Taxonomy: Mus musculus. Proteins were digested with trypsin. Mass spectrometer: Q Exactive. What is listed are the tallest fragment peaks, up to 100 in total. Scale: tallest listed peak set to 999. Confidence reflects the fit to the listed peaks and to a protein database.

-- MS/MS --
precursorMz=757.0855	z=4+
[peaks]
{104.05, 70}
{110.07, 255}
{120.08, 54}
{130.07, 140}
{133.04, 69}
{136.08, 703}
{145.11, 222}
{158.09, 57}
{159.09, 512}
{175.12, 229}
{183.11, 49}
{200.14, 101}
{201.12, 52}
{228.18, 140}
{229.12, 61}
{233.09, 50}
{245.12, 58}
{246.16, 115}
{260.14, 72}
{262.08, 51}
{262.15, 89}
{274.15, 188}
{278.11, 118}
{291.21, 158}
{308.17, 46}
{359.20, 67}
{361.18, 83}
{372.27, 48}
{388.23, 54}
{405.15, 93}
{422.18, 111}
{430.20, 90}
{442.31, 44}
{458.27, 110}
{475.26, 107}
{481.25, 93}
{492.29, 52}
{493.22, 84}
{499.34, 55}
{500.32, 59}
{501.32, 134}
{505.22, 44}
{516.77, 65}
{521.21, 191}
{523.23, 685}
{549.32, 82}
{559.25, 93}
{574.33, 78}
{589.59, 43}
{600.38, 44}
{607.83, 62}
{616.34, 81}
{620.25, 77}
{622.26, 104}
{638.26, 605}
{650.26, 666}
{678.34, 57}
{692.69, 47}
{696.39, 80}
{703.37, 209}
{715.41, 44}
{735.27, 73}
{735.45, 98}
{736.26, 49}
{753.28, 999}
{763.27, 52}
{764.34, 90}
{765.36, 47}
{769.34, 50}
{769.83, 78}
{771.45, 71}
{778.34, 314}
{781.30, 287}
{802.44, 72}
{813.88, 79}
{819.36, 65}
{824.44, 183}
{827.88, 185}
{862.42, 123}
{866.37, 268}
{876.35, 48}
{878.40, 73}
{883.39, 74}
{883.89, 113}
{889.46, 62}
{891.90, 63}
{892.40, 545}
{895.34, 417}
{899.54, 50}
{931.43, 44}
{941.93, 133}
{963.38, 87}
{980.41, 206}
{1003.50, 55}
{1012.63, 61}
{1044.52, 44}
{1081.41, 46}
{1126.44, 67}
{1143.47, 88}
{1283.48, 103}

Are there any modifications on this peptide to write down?
Yes. On the peptide: an iTRAQ 4-plex tag on the N-terminus, carbamidomethylation on C3, an iTRAQ 4-plex tag on K10 and carbamidomethylation on C20.

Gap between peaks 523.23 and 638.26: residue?
The match is aspartate (D): gap 115.03, residue mass 115.03.

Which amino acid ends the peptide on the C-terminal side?
Arginine, symbol R.

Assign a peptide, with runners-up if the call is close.
(+144.10)-ESC(+57.02)EMNWSDK(+144.10)VEVYNIDDTC(+57.02)SR, very high, 99%

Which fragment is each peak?
imm(M) 104.05; imm(C(cam)) 133.04; imm(Y) 136.08; cleaved tag 145.11; y1-NH3 158.09; imm(W) 159.09; y1 175.12; internal VE-CO 201.12; internal VE 229.12; y2-NH3 245.12; a1 246.16; internal TC(+57.02) 262.08; y2 262.15; b1 274.15; internal YN 278.11; b2 361.18; internal K(+144.10)V 372.27; internal DK(+144.10) 388.23; y3-NH3 405.15; y3 422.18; internal SDK(+144.10) 475.26; a3 493.22; internal K(+144.10)VE 501.32; y4-H2O 505.22; b3 521.21; y4 523.23; internal SDK(+144.10)V 574.33; internal K(+144.10)VEV 600.38; internal DK(+144.10)VE 616.34; y5-H2O 620.25; a4 622.26; y5 638.26; b4 650.26; y6-H2O 735.27; y6-NH3 736.26; y6 753.28; b10-H2O++ 769.34; b10-NH3++ 769.83; b10++ 778.34; b5 781.30; b11-NH3++ 819.36; b11++ 827.88; y7 866.37; b12-H2O++ 883.39; b12-NH3++ 883.89; b12++ 892.40; b6 895.34; b13++ 941.93; y8-NH3 963.38; y8 980.41; b7 1081.41; y9-NH3 1126.44; y9 1143.47; b9 1283.48

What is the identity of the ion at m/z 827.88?
The peak at m/z 827.88 comes from b11++, that is, the first 11 residues (ESCEMNWSDKV), charge 2+.